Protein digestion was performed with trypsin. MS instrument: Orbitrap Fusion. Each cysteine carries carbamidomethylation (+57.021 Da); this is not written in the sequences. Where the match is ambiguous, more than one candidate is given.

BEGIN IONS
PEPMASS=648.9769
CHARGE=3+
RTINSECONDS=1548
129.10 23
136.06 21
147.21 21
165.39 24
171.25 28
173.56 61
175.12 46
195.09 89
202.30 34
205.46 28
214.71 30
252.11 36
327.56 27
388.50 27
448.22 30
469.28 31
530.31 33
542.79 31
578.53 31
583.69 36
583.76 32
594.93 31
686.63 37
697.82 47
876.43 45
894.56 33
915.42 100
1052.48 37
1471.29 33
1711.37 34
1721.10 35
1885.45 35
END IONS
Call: GHGLVSPGSTHSTSSGFSSR
Assignment confidence: 0.90
Lower-ranked matches: -
Modifications: none | Precursor mass error: +0.2 ppm | Intensity explained: 30% | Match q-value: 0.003 | Neutral mass: 1943.909 Da | Order taken from the database: G1-H2, L4-S6, P7-T10, S12-S19
Marked peaks: 175.12 -> y1, 915.42 -> y9, 1052.48 -> y10, 697.82 -> y14²⁺, 195.09 -> b2, 252.11 -> b3